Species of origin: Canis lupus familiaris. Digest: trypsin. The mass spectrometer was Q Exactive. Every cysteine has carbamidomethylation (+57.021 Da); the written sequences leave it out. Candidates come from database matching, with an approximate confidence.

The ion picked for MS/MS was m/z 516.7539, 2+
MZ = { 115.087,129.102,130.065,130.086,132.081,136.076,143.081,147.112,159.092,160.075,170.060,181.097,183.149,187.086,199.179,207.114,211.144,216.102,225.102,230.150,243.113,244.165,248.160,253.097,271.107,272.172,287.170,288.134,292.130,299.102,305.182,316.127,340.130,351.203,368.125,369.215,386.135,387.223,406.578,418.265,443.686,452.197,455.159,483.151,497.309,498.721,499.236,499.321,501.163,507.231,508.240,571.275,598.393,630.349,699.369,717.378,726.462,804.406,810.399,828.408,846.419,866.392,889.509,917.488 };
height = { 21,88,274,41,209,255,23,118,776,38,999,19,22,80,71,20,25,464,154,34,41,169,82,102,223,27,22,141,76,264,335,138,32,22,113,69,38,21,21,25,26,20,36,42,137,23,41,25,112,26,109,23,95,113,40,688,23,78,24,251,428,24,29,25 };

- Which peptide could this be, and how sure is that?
  WESDPLGTK
Conf.: very high
Other candidates: n/a

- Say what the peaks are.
  129.102 [y1-H2O], 130.086 [y1-NH3], 147.112 [y1], 159.092 [immonium W], 183.149 [internal PL-CO], 211.144 [internal PL], 230.150 [y2-H2O], 248.160 [y2], 287.170 [y3-H2O], 288.134 [a2], 305.182 [y3], 316.127 [b2], 369.215 [internal PLGT], 418.265 [y4], 497.309 [y5-H2O], 508.240 [precursor-NH3++], 630.349 [y6], 699.369 [y7-H2O], 717.378 [y7], 828.408 [y8-H2O], 846.419 [y8]